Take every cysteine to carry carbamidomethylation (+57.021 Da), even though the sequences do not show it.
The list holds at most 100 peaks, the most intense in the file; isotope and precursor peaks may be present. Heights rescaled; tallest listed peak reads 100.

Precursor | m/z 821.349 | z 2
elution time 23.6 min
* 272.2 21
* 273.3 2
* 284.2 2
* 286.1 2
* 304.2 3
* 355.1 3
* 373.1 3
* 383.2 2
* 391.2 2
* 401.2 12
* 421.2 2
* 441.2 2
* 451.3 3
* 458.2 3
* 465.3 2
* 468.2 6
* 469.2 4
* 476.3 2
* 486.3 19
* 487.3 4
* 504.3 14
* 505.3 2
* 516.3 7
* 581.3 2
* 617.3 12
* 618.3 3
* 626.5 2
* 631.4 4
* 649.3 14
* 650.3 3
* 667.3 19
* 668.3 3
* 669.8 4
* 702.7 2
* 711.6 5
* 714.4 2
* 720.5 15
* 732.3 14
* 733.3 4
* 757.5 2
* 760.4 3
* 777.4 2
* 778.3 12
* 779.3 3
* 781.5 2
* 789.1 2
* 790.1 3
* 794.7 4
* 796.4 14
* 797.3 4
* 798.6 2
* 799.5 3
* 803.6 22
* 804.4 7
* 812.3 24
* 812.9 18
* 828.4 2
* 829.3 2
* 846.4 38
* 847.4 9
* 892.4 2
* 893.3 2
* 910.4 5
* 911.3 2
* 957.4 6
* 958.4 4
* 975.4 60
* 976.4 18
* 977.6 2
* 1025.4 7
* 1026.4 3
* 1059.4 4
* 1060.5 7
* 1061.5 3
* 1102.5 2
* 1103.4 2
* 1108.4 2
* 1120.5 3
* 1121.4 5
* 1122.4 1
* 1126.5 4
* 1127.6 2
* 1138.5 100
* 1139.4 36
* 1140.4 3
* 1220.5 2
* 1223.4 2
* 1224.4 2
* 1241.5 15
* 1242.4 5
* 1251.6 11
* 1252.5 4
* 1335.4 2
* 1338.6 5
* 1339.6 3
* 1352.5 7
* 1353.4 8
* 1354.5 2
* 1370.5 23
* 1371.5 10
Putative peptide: SDTSLYENDTDEPR
Confidence: secure, 99%
Monoisotopic mass: 1640.6802 Da
Backbone bonds with an ion: 11 of 13
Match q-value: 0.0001
Fragment ions:
y2	272.2
b3-H2O	286.1
b3	304.2
b4-H2O	373.1
y3-H2O	383.2
b4	391.2
y3	401.2
a5	476.3
b5-H2O	486.3
b5-H2O isotope	487.3
b5	504.3
b5 isotope	505.3
y4	516.3
y5	617.3
y5 isotope	618.3
b6-H2O	649.3
b6	667.3
b6 isotope	668.3
y11^2+	669.8
y12^2+	720.5
y6	732.3
y6 isotope	733.3
b7-H2O	778.3
b7-H2O isotope	779.3
b7	796.4
b7 isotope	797.3
parent-H2O^2+	812.3
y7	846.4
y7 isotope	847.4
b8-H2O	892.4
b8	910.4
b8 isotope	911.3
y8-H2O	957.4
y8	975.4
y8 isotope	976.4
b9	1025.4
b9 isotope	1026.4
b10-H2O	1108.4
y9-H2O	1120.5
y9-NH3	1121.4
y9-NH3 isotope	1122.4
b10	1126.5
b10 isotope	1127.6
y9	1138.5
y9 isotope	1139.4
b11-H2O	1223.4
b11	1241.5
b11 isotope	1242.4
y10	1251.6
y10 isotope	1252.5
y11	1338.6
y11 isotope	1339.6
b12-H2O	1352.5
b12-NH3	1353.4
b12-NH3 isotope	1354.5
b12	1370.5
b12 isotope	1371.5

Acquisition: Experimental condition: run type: standard; material: synthetic tryptic peptide pool. Spectra were acquired by CID fragmentation; the instrument was Orbitrap Fusion ETD. Fragment masses are of low resolution, good to about 0.5 m/z. These are synthetic peptides, not a digest.